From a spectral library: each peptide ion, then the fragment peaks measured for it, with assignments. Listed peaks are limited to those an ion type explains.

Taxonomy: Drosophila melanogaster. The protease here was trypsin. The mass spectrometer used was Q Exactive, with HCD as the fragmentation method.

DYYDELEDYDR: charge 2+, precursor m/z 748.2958
'102.055' '3' = imm E
'136.076' '78' = imm Y
'158.092' '3' = y1-NH3
'175.119' '34' = y1
'217.082' '3' = DE-CO internal
'245.076' '7' = DE internal
'251.102' '100' = a2
'273.118' '3' = y2-NH3
'279.097' '34' = b2
'290.145' '3' = y2
'358.160' '4' = DEL internal
'408.140' '7' = YDE internal
'442.159' '3' = b3
'453.208' '24' = y3
'568.235' '15' = y4
'679.265' '4' = y5-H2O
'697.277' '21' = y5
'810.361' '23' = y6
'921.394' '6' = y7-H2O
'939.403' '19' = y7
'1054.429' '30' = y8
'1217.495' '19' = y9
Chance of being right: 0.99

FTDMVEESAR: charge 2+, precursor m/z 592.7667
'102.055' '1' = imm E
'104.053' '7' = imm M
'120.081' '100' = imm F
'158.092' '4' = y1-NH3
'159.076' '3' = SA internal
'175.119' '14' = y1
'189.087' '2' = TD-CO internal
'217.082' '6' = TD internal
'219.080' '5' = DM-CO internal
'221.128' '37' = a2
'231.113' '15' = b2-H2O
'246.155' '4' = y2
'247.074' '7' = DM internal
'249.123' '13' = b2
'259.092' '1' = EE internal
'316.161' '5' = y3-NH3
'333.187' '13' = y3
'346.140' '19' = b3-H2O
'348.120' '4' = TDM internal
'364.149' '29' = b3
'444.218' '3' = y4-H2O
'445.204' '3' = y4-NH3
'462.230' '19' = y4
'475.183' '2' = DMVE internal
'573.260' '5' = y5-H2O
'574.250' '4' = y5-NH3
'673.318' '1' = y6-NH3
'690.341' '38' = y6
'821.386' '46' = y7
'919.384' '3' = y8-NH3
'936.407' '62' = y8
'1037.453' '17' = y9
Chance of being right: 0.99

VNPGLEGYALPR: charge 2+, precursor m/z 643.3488
'102.055' '8' = imm E
'127.087' '16' = PG-CO internal
'136.076' '27' = imm Y
'155.081' '74' = PG internal
'171.112' '8' = GL internal
'175.119' '32' = y1
'186.123' '13' = a2
'197.091' '18' = b2-NH3
'212.103' '10' = NP internal
'214.118' '37' = b2
'215.139' '11' = LE-CO internal
'243.133' '9' = LE internal
'255.145' '15' = y2-NH3
'268.165' '39' = PGL internal
'272.171' '35' = y2
'351.165' '11' = b4-NH3
'385.255' '13' = y3
'397.207' '29' = PGLE internal
'456.292' '24' = y4
'536.793' '75' = y10^2+
'619.358' '15' = y5
'676.377' '100' = y6
'787.409' '8' = y7-H2O
'805.419' '77' = y7
'918.504' '28' = y8
'975.523' '67' = y9
'1072.577' '79' = y10
Chance of being right: 0.99

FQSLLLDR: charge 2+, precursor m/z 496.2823
'101.071' '5' = imm Q
'112.087' '2' = imm R-NH3
'120.081' '100' = imm F
'158.092' '3' = y1-NH3
'173.128' '8' = SL-CO internal
'175.119' '27' = y1
'198.087' '1' = QS-H2O internal
'199.181' '2' = LL-CO internal
'201.123' '6' = SL internal
'216.098' '2' = QS internal
'227.175' '2' = LL internal
'259.107' '10' = b2-NH3
'273.119' '4' = y2-NH3
'276.133' '11' = b2
'290.145' '3' = y2
'314.208' '5' = SLL internal
'345.154' '3' = b3-H2O
'363.163' '2' = b3
'386.203' '4' = y3-NH3
'403.229' '9' = y3
'413.742' '5' = y7-H2O^2+
'499.288' '2' = y4-NH3
'516.313' '10' = y4
'629.398' '8' = y5
'698.421' '2' = y6-H2O
'716.429' '51' = y6
'827.462' '10' = y7-NH3
'844.487' '4' = y7
Chance of being right: 0.99

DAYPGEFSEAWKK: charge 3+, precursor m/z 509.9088
'102.055' '3' = imm E
'120.081' '10' = imm F
'127.086' '3' = PG-CO internal
'129.102' '19' = y1-H2O
'130.086' '6' = y1-NH3
'136.076' '100' = imm Y
'147.113' '8' = y1
'155.081' '10' = PG internal
'159.076' '21' = a2
'159.091' '4' = imm W
'187.071' '9' = b2
'257.197' '2' = y2-H2O
'275.207' '6' = y2
'284.124' '10' = PGE internal
'315.181' '3' = WK internal
'393.531' '2' = y10^3+
'431.190' '3' = PGEF internal
'435.187' '2' = FSEA internal
'461.288' '3' = y3
'532.325' '4' = y4
'541.276' '2' = y9^2+
'589.795' '14' = y10^2+
'661.368' '2' = y5
'671.328' '2' = y11^2+
'748.397' '5' = y6
'895.469' '5' = y7
'1024.507' '3' = y8
'1081.531' '9' = y9
Chance of being right: 0.99